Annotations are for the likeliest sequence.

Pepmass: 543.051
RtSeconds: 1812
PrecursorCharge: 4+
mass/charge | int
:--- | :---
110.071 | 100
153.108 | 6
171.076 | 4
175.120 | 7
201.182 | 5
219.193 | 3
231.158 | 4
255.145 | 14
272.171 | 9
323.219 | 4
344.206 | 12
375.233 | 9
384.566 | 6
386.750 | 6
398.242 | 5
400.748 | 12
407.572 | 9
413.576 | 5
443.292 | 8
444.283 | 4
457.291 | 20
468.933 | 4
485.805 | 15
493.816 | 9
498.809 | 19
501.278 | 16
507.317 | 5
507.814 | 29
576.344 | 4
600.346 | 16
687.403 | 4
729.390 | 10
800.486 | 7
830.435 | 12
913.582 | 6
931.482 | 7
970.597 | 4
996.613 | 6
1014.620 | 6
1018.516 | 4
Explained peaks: 175.120: y1 +R | 272.171: y2 +P | 501.278: y4 +TQ | 600.346: y5 +V | 729.390: y6 +E | 830.435: y7 +T | 931.482: y8 +T | 1018.516: y9 +S | 231.158: b1(2+) +[+304.2054]-R | 687.403: b3 +PE | 344.206: b3(2+) | 800.486: b4 +L | 400.748: b4(2+) | 913.582: b5 +L | 457.291: b5(2+) | 1014.620: b6 +T | 507.814: b6(2+) | 576.344: b7(2+) +H | 384.566: b7(3+) | 413.576: b8(3+) +S | 255.145: y2-NH3 | 996.613: b6-H2O | 498.809: b6-H2O(2+) | 110.071: imm. H
Interpretation: [+304.2054]-RPELLTHSTTEVTQPR
Probability correct: 99%
PTMs: an iTRAQ 8-plex tag on the N-terminus; Formula: C86[13C]7H157N28[15N]O30; Theoretical neutral mass: 2168.1856 Da; Matched intensity: 77%; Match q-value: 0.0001; Neutral mass: 2168.175 Da; Order taken from the database: P2-E3, T13-Q14

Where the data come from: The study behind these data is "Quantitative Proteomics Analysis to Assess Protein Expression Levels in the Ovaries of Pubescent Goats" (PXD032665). The analysed material came from Capra hircus. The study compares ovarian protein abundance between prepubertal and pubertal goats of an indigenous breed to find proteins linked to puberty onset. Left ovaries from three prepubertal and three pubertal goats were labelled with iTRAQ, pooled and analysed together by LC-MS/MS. Sample details: strain: Anhui white goat; material: ovary; itraq mix: prepubertal and pubertal ovaries. Peptides were generated by digestion with trypsin. MS instrument: Q Exactive HF.